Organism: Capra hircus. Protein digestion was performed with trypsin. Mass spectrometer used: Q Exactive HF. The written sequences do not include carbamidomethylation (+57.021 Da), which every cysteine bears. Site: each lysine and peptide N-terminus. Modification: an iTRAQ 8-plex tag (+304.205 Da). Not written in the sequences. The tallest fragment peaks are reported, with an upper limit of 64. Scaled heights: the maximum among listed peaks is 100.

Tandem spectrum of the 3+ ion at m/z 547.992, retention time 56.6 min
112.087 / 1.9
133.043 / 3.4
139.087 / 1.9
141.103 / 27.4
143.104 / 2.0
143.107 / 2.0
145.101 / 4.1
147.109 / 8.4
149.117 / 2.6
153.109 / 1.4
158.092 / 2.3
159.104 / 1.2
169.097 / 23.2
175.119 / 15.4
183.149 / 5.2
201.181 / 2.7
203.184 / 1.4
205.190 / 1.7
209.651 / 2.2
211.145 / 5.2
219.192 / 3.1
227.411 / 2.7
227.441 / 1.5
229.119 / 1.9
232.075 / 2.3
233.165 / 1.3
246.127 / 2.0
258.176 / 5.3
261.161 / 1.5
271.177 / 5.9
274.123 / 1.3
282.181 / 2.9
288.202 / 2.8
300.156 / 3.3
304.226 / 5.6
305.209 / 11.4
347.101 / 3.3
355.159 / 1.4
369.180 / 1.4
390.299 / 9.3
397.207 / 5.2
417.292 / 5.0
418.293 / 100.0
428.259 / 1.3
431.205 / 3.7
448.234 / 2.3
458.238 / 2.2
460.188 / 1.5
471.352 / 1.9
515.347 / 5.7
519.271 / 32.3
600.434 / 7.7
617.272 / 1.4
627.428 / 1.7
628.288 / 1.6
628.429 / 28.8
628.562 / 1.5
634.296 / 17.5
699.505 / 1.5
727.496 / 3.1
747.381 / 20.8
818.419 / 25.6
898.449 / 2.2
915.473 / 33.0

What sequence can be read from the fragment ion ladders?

The precursor m/z of 547.992 at charge 3+ translates to a neutral mass of 1640.954 Da.

The y ions, taken from the C-terminus, build up from water plus a proton (19.018):
y1 175.119: +156.101 = R
y2 288.202: +113.083 = L/I
y3 448.234: +160.032 = C(+57.02)
y4 519.271: +71.037 = A
y5 634.296: +115.025 = D
y6 747.381: +113.085 = L/I
y7 818.419: +71.038 = A
y8 915.473: +97.054 = P
MH+ - last y ion: 726.49 = an unassigned stretch

Take a proton (1.007) as the start and read the b series from the N-terminus:
b1 418.293: +417.286 = L/I with the terminal +304.21
b2 515.347: +97.054 = P
b3 628.429: +113.082 = L/I
b4 727.496: +99.067 = V

The peptide assignment is LPLVPALDACLR, for which the calculated mass is 1640.959 Da. The mass differences alone cannot distinguish L from I.

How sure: 99%
What each peak is:
418.293,b1
915.473,y8
519.271,y4
628.429,b3
141.103,int(PA-CO)
818.419,y7
169.097,int(PA)
747.381,y6
634.296,y5
175.119,y1
390.299,a1
600.434,a3
271.177,y2-NH3
515.347,b2
211.145,int(PL)
183.149,int(PL-CO)
397.207,int(PALD)
431.205,y3-NH3
133.043,Imm-C(cam)
347.101,int(DAC)
300.156,int(ALD)
727.496,b4
282.181,int(PAL)
288.202,y2
448.234,y3
232.075,int(AC)
158.092,y1-NH3
458.238,y8²⁺
898.449,y8-NH3
246.127,int(CL-CO)
229.119,int(LD)
112.087,Imm-R-NH3
699.505,a4
460.188,int(LDAC)
617.272,y5-NH3
274.123,int(CL)